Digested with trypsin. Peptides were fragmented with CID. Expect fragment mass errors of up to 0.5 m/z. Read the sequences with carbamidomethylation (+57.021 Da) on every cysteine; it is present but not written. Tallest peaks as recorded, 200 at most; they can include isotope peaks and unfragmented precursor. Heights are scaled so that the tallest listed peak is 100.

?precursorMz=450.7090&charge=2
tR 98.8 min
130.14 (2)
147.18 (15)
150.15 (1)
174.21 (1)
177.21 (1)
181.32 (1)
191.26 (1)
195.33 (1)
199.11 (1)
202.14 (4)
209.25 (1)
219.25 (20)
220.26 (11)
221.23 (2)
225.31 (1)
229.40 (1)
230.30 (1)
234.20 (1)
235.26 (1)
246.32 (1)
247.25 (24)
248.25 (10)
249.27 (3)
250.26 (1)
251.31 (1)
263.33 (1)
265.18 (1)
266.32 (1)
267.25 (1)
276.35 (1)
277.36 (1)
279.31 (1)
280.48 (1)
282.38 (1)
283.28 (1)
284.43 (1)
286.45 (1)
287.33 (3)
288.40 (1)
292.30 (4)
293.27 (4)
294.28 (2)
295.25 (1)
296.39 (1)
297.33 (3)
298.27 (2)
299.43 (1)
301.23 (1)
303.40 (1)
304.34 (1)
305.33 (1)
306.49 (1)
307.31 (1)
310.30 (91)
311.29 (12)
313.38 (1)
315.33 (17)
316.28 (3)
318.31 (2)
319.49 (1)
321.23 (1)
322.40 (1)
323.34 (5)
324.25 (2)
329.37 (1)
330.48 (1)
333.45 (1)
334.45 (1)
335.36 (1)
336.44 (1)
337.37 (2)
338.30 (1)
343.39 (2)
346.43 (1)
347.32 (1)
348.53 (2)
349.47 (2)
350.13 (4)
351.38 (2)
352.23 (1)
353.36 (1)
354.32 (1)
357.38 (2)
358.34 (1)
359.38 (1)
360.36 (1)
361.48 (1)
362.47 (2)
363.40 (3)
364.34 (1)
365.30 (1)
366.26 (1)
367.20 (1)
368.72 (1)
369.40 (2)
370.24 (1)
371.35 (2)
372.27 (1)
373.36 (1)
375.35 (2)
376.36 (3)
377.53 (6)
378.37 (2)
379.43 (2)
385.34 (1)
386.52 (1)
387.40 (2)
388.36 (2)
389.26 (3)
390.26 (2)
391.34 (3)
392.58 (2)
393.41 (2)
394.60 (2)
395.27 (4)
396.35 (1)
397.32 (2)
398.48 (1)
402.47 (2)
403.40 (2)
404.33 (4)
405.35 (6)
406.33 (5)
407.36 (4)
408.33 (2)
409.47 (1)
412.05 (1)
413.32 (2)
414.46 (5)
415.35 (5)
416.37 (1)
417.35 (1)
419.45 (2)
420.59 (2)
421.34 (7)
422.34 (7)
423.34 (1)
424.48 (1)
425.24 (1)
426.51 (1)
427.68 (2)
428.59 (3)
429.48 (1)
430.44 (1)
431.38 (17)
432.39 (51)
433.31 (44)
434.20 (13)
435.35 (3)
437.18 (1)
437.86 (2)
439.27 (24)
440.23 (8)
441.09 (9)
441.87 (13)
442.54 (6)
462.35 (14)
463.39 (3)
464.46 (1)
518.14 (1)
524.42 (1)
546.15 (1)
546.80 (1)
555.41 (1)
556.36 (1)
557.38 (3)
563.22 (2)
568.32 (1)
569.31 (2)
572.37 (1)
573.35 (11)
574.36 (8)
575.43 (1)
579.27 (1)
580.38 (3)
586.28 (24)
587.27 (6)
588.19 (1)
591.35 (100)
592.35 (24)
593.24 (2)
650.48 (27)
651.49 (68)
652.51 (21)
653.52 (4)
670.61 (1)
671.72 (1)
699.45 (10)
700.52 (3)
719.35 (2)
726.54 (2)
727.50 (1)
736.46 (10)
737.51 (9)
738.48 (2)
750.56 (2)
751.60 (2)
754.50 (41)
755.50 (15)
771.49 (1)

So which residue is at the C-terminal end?
Q, glutamine.

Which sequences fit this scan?
NSLFEYQ (98%)

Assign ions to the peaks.
147.18 y1 | 310.30 y2 | 439.27 y3 | 586.28 y4 | 699.45 y5 | 202.14 b2 | 315.33 b3 | 462.35 b4 | 591.35 b5 | 754.50 b6 | 130.14 y1-NH3 | 292.30 y2-H2O | 421.34 y3-H2O | 297.33 b3-H2O | 573.35 b5-H2O | 736.46 b6-H2O | 287.33 a3 | 441.87 p-H2O²⁺ | 440.23 y3+i | 463.39 b4+i | 587.27 y4+i | 592.35 b5+i | 700.52 y5+i | 755.50 b6+i

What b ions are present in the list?
b2, b3, b4, b5 and b6.

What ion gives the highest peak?
The ion b5 accounts for m/z 591.35: the first 5 residues (NSLFE), charge 1+.

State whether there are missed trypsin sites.
No missed sites.